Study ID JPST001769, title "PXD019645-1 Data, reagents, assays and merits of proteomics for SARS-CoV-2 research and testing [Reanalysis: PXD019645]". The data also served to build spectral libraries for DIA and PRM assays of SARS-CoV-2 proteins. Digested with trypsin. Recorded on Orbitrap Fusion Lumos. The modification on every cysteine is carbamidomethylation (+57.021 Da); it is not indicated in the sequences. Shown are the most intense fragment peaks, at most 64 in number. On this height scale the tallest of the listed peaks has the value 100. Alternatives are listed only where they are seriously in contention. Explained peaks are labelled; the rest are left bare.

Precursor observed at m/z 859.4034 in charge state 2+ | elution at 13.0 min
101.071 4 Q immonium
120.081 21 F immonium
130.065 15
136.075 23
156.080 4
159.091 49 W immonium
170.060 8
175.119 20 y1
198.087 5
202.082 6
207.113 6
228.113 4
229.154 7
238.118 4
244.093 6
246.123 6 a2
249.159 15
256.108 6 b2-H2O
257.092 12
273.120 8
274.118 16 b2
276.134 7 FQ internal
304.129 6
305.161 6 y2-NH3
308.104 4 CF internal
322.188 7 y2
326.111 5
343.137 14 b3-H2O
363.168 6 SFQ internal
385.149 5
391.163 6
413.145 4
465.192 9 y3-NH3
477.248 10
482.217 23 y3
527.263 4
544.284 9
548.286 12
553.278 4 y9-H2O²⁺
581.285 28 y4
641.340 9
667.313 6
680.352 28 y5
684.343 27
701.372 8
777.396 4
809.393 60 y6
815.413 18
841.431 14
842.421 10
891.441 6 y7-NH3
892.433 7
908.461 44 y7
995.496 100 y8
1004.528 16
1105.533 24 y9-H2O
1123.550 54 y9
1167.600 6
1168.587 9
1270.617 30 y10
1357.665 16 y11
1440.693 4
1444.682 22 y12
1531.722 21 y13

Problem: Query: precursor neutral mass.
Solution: That works out to 1716.792 Da: (m/z − 1.00728) × 2.

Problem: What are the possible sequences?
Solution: WSSSFQSVEVVCFR, 0.99

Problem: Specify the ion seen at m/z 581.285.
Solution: m/z: 581.285 | Ion: y4 | Description: the last 4 residues (VCFR), charge 1+

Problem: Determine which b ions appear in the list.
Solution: b2.

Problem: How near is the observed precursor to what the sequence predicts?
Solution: The calculated value is m/z 859.4038, and the resulting error is -0.4 ppm.

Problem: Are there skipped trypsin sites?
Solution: It has none.